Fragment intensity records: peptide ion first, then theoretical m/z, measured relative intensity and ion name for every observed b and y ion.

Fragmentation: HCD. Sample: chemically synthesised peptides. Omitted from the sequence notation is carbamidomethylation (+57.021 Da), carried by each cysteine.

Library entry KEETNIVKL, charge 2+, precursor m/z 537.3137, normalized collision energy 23
1. 132.102: I = 4 "y1"
2. 258.145: I = 2 "b2"
3. 260.197: I = 38 "y2"
4. 358.185: I = 3 "b6^2"
5. 359.265: I = 7 "y3"
6. 387.187: I = 2 "b3"
7. 407.719: I = 3 "b7^2"
8. 471.766: I = 5 "b8^2"
9. 488.235: I = 2 "b4"
10. 586.392: I = 2 "y5"
11. 602.278: I = 4 "b5"
12. 687.440: I = 3 "y6"
13. 715.362: I = 23 "b6"
14. 814.430: I = 100 "b7"
15. 816.483: I = 12 "y7"
16. 942.525: I = 6 "b8"
17. 945.525: I = 32 "y8"

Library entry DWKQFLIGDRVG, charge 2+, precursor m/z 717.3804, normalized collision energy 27
1. 302.114: I = 19 "b2"
2. 331.209: I = 18 "y3"
3. 430.208: I = 15 "b3"
4. 503.257: I = 59 "y5"
5. 558.267: I = 30 "b4"
6. 566.827: I = 87 "y10^2"
7. 616.341: I = 38 "y6"
8. 659.867: I = 99 "y11^2"
9. 679.864: I = 22 "b11^2"
10. 705.336: I = 11 "b5"
11. 729.425: I = 40 "y7"
12. 818.420: I = 14 "b6"
13. 876.494: I = 69 "y8"
14. 931.504: I = 15 "b7"
15. 1004.552: I = 100 "y9"
16. 1132.647: I = 19 "y10"

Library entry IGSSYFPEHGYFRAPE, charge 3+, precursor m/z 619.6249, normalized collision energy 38
1. 148.060: I = 7 "y1"
2. 171.113: I = 42 "b2"
3. 245.113: I = 29 "y2"
4. 258.145: I = 5 "b3"
5. 316.150: I = 4 "y3"
6. 472.251: I = 10 "y4"
7. 488.735: I = 85 "y8^2"
8. 553.257: I = 10 "y9^2"
9. 601.783: I = 61 "y10^2"
10. 619.320: I = 30 "y5"
11. 675.317: I = 25 "y11^2"
12. 756.849: I = 2 "y12^2"
13. 782.383: I = 18 "y6"
14. 800.365: I = 2 "y13^2"
15. 839.405: I = 81 "y7"
16. 843.881: I = 2 "y14^2"
17. 872.392: I = 4 "y15^2"
18. 976.464: I = 46 "y8"
19. 1105.506: I = 17 "y9"
20. 1202.559: I = 100 "y10"
21. 1349.627: I = 12 "y11"
22. 1512.691: I = 1 "y12"

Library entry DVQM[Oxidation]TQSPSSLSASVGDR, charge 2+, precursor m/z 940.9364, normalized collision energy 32
1. 175.119: I = 24 "y1"
2. 215.103: I = 15 "b2"
3. 290.146: I = 3 "y2"
4. 343.161: I = 28 "b3"
5. 347.167: I = 26 "y3"
6. 446.236: I = 8 "y4"
7. 490.197: I = 16 "b4"
8. 533.268: I = 15 "y5"
9. 538.273: I = 2 "y11^2"
10. 591.244: I = 6 "b5"
11. 604.305: I = 11 "y6"
12. 691.337: I = 30 "y7"
13. 719.303: I = 2 "b6"
14. 804.421: I = 9 "y8"
15. 806.335: I = 5 "b7"
16. 891.453: I = 9 "y9"
17. 978.485: I = 7 "y10"
18. 1075.538: I = 100 "y11"
19. 1162.570: I = 60 "y12"
20. 1290.628: I = 20 "y13"
21. 1391.676: I = 24 "y14"
22. 1538.712: I = 5 "y15"

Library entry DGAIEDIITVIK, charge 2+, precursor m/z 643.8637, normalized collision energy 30
1. 147.113: I = 8 "y1"
2. 173.056: I = 39 "b2"
3. 244.093: I = 100 "b3"
4. 260.197: I = 10 "y2"
5. 357.177: I = 12 "b4"
6. 359.265: I = 6 "y3"
7. 460.313: I = 18 "y4"
8. 486.219: I = 3 "b5"
9. 522.321: I = 4 "y9^2"
10. 573.397: I = 14 "y5"
11. 601.246: I = 4 "b6"
12. 686.481: I = 11 "y6"
13. 714.330: I = 3 "b7"
14. 801.508: I = 41 "y7"
15. 930.551: I = 98 "y8"
16. 1043.635: I = 30 "y9"
17. 1114.672: I = 1 "y10"